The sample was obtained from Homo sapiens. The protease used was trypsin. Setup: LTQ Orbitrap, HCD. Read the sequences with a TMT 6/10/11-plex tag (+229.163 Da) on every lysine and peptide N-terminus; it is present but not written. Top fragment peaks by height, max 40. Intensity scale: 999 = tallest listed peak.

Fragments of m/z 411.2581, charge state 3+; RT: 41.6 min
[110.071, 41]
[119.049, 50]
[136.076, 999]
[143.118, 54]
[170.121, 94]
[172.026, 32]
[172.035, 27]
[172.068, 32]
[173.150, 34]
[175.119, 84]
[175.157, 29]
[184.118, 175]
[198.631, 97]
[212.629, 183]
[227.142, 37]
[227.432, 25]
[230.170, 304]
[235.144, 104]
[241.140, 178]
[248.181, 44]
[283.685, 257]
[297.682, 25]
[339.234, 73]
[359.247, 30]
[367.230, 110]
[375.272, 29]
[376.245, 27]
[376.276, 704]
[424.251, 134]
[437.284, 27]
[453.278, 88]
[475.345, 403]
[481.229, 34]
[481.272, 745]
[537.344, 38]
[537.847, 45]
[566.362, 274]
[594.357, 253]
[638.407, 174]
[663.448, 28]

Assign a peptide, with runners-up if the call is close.
HGGIYVK 0.99

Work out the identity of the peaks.
Y immonium	136.076
b(3)	481.272
y(1)	376.276
y(2)	475.345
cleaved tag	230.170
a(4)	566.362
b(4)	594.357
b(2)++	212.629
b(3)++	241.140
b(1)++	184.118
y(3)	638.407
b(2)	424.251
b(1)	367.230
a(3)	453.278
a(1)	339.234
H immonium	110.071
y(1)-NH3	359.247
b(4)++	297.682